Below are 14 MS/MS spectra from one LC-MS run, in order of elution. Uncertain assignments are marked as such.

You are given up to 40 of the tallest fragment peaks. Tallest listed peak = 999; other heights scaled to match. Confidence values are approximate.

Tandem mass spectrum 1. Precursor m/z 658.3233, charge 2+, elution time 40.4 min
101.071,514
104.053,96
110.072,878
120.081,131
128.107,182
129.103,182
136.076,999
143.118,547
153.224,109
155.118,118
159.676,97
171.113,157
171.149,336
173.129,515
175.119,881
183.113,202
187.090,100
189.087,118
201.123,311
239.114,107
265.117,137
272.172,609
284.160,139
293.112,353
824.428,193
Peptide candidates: no confident match

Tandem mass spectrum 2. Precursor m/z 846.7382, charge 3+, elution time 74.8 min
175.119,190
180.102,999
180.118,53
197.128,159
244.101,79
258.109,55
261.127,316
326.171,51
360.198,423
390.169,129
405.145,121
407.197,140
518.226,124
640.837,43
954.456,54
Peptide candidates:
#1 LM(+15.99)EQLGYLDDPADRLGM(+15.99)LDGQR | fairly confident
Explained intensity: 55%
Bond coverage: 6 of 21
Identified fragments:
ion	m/z
y1	175.12
b2-64	197.13
int(EQ)	258.11
b2	261.13
b3-64	326.17
y3	360.20
b3	390.17
int(M(+15.99)EQ)	405.15
b4	518.23
y17(2+)	954.46

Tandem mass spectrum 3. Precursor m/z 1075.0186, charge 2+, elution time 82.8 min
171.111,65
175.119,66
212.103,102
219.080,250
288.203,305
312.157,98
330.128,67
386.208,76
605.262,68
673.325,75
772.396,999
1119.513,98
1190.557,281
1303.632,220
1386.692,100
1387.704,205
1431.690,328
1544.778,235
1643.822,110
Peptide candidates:
#1 M(+15.99)ATGEVLGALAMTDPGAGSDLR | fairly confident
Explained intensity: 80%
Bond coverage: 9 of 21
Identified fragments:
ion	m/z
int(LG)	171.11
y1	175.12
b2	219.08
y2	288.20
y3-17	386.21
b6	605.26
y8	772.40
y11	1119.51
y12	1190.56
y13	1303.63
y15	1431.69
y16	1544.78

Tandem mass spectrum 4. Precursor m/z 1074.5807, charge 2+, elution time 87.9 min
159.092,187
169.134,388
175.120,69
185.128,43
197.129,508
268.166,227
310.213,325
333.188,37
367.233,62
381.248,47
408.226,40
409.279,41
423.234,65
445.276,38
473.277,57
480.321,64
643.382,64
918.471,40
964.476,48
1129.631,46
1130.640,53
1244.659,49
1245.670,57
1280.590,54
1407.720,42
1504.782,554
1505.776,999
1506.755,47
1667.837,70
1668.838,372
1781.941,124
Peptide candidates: unknown

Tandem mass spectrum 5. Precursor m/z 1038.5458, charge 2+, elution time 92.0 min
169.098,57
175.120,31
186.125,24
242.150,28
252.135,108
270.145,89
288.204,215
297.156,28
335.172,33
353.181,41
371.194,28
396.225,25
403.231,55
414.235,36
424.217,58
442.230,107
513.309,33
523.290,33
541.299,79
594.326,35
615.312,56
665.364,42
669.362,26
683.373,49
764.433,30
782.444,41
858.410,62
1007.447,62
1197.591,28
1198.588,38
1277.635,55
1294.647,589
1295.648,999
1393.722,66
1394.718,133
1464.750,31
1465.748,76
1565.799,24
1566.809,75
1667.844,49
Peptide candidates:
#1 LGAPATTAVPPLEGWPDDLR | confident
Explained intensity: 51%
Bond coverage: 11 of 19
Identified fragments:
ion	m/z
y1	175.12
b3	242.15
int(PAT-18)	252.14
int(PAT)	270.15
y2	288.20
int(GAPA)	297.16
int(PATT)	371.19
y3	403.23
int(PATTA)	442.23
int(PATTAV)	541.30
b7-18	594.33
y5	615.31
b8-18	665.36
b8	683.37
b9-18	764.43
b9	782.44
y7	858.41
y10	1197.59
y10+i	1198.59
y11	1294.65
y12	1393.72
y13	1464.75
y14	1565.80

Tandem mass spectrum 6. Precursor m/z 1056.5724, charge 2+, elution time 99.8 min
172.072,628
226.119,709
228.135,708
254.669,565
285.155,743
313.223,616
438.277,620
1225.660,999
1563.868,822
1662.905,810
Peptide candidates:
#1 AVGLSGGGKPSGGLSPAGLVNGLF | tentative
Identified fragments:
ion	m/z
int(NG)	172.07
int(PAG)	226.12
b3	228.14
int(NGL)	285.16
b15	1225.66
b19	1563.87
b20	1662.91

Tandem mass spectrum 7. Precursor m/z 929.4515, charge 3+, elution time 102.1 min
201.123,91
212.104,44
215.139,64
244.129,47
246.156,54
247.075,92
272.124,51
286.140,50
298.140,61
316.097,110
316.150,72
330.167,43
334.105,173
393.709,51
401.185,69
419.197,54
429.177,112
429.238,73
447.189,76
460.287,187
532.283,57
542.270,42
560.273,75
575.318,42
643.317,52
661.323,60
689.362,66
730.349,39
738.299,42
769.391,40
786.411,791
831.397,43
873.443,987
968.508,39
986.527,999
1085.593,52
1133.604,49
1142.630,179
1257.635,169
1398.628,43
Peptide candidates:
#1 MDSLLTSTYSSETLDGVLSPNDTLAR | tentative
#2 MDSILTSTYSSETLDGVLSPNDTLAR | tentative
These differ only by I and L, which have the same mass.
Identified fragments, taking the likeliest candidate:
ion	m/z
int(SL)	201.12
int(PN)	212.10
int(LT)	215.14
y2	246.16
b2	247.08
int(DGV)	272.12
int(LDG)	286.14
int(DSL-18)	298.14
b3-18	316.10
int(DSL)	316.15
int(TLD)	330.17
b3	334.11
y7(2+)	393.71
a4	419.20
b4-18	429.18
int(DSLL)	429.24
b4	447.19
y4	460.29
a5	532.28
b5-18	542.27
b5	560.27
y5	575.32
b6-18	643.32
b6	661.32
y6	689.36
b7-18	730.35
y7-17	769.39
y7	786.41
b8-18	831.40
y8	873.44
y9-18	968.51
y9	986.53
y10	1085.59
y11	1142.63
y12	1257.64
b13-18	1398.63

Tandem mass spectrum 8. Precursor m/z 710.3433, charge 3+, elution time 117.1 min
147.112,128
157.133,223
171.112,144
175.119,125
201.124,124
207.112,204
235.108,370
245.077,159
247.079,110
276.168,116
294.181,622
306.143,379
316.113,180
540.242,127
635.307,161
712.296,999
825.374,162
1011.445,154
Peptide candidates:
#1 YAALTDILGAEDALGDMDFK | fairly confident
Explained intensity: 87%
Bond coverage: 9 of 19
Identified fragments:
ion	m/z
y1	147.11
int(LG)	171.11
a2	207.11
b2	235.11
int(ED)	245.08
y2-18	276.17
y2	294.18
b3	306.14
int(AED)	316.11
y4	540.24
b6	635.31
y6	712.30
y7	825.37
y9	1011.45

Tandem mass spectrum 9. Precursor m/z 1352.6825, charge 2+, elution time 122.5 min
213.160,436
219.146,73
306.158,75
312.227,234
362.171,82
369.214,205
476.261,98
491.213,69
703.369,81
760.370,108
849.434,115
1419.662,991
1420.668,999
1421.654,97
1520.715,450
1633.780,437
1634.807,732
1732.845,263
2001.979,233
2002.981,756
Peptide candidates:
#1 VLVFDEPTAVLTPQETDELMGIMR | fairly confident
Explained intensity: 73%
Bond coverage: 10 of 23
Identified fragments:
ion	m/z
b2	213.16
y2	306.16
b3	312.23
int(VFD)	362.17
int(PTAV)	369.21
y4	476.26
int(VFDE)	491.21
b6	703.37
y7	849.43
y12	1419.66
y12+i	1420.67
y13	1520.72
y14	1633.78
y15	1732.85
y18	2001.98

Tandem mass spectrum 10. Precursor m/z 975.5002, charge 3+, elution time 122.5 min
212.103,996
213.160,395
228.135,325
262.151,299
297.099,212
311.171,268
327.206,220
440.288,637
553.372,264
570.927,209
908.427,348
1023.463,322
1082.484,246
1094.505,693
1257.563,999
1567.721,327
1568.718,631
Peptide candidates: none found

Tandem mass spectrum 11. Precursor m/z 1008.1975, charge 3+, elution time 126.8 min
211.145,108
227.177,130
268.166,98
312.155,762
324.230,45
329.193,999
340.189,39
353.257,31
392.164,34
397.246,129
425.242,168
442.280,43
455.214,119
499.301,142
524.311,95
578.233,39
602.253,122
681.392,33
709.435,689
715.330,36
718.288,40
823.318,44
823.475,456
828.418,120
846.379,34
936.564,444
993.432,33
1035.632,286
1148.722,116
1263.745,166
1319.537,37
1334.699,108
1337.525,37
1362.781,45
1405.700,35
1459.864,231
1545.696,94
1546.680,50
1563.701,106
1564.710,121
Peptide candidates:
#1 ILPIEDM(+15.99)PFM(+15.99)ADGTPVDIVLNPLGIPGR | confident
Explained intensity: 90%
Bond coverage: 14 of 27
Identified fragments:
ion	m/z
int(LP)	211.15
b2	227.18
int(PLG)	268.17
int(PVD)	312.16
b3	324.23
y3	329.19
int(PIE)	340.19
int(M(+15.99)PF)	392.16
int(PVDI)	425.24
y4	442.28
int(PIED)	455.21
y5	499.30
int(PVDIV)	524.31
int(PFM(+15.99)AD)	578.23
int(PIEDM(+15.99))	602.25
b6	681.39
y7	709.44
y8	823.48
b7	828.42
y9	936.56
y10	1035.63
y11	1148.72
y12	1263.75
y14	1459.86
b14-18	1545.70
b14	1563.70
b14+i	1564.71

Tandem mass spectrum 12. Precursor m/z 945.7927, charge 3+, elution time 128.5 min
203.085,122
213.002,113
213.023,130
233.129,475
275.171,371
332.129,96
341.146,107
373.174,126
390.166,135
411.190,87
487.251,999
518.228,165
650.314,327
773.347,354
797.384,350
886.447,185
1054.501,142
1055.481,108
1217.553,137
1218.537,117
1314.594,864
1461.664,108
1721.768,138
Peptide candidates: no reliable match

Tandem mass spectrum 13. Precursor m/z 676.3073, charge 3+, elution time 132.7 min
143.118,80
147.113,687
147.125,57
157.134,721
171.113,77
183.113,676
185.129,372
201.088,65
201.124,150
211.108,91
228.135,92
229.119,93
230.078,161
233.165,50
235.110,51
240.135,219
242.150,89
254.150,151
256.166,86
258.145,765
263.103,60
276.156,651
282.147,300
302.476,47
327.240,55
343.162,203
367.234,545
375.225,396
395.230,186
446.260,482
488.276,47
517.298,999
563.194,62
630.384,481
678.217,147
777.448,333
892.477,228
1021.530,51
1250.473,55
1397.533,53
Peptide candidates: no peptide assigned

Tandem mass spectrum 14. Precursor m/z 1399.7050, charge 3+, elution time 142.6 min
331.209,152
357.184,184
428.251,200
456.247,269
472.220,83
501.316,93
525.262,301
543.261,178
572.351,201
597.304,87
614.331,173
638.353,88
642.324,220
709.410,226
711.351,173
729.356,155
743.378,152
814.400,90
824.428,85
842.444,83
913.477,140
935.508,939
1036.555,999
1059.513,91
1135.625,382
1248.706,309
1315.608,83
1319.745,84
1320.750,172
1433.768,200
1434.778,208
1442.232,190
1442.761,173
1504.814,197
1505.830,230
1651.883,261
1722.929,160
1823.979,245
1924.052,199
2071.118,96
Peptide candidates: unassigned

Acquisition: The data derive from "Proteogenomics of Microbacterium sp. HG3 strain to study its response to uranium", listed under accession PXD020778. The material is from Microbacterium sp. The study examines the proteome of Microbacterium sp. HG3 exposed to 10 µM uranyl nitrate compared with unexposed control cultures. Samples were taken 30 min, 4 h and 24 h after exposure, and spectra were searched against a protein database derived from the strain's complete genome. Conditions of this sample: strain: HG3. Enzyme: trypsin. Instrument used: Q Exactive HF.